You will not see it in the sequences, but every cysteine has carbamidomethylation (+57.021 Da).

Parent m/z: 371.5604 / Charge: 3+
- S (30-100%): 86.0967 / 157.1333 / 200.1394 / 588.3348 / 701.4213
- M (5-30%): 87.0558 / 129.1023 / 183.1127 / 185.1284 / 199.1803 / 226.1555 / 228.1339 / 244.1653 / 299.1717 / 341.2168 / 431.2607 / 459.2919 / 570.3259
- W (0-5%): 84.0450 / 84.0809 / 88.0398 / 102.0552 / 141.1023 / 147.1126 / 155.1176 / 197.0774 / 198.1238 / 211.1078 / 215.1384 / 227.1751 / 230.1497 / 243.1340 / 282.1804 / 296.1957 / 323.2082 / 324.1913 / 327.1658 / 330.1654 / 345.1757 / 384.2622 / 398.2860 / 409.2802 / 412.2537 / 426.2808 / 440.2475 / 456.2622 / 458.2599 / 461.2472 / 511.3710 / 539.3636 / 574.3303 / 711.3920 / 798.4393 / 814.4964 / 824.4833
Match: ALNLLESKPK
Assignment confidence: very high, 99%
Next best: nothing close
Mods: none; Elemental formula: C50H89N13O15; Calculated monoisotopic mass: 1111.6601 Da; Share of listed intensity explained: 86%; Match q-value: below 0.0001; Organism: Sordaria macrospora; Order not shown by the fragments: A1-L2, S7-K8
Matched peaks: y1+ (147.1126) | y2+ (244.1653) | y4+ (459.2919) | y4++ (230.1497) | y5+ (588.3348) | y6+ (701.4213) | y7+ (814.4964) | b2+ (185.1284) | b3+ (299.1717) | b4+ (412.2537) | y1-H2O+ (129.1023) | y2-H2O+ (226.1555) | y5-H2O+ (570.3259) | y8-NH3++ (456.2622) | a2+ (157.1333) | a4+ (384.2622) | int. LL-CO (199.1803) | int. LN-CO (200.1394) | int. LE-CO (215.1384) | int. LL (227.1751) | int. LN (228.1339) | int. LE (243.1340) | int. ESK-H2O (327.1658) | int. LES (330.1654) | int. LNL (341.2168) | int. ESK (345.1757) | int. LESK (458.2599) | E-H2O immonium (84.0450) | K-NH3 immonium (84.0809) | L/I immonium (86.0967) | N immonium (87.0558) | E immonium (102.0552)
Likely co-fragmented peptide: RGIVIINTAR/3 at m/z 371.57, with b4+ (426.2808) | y4+ (461.2472) | b5+ (539.3636) | y5+ (574.3303)

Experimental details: Sample organism: Sordaria macrospora. Conditions of this sample: strain: R19027 (wild type); genotype: wild type; genome: PRJNA391581; material: mycelium; time: 7 days; medium: BMM liquid medium; method: trypsin digestion, pH 8. Digest: trypsin.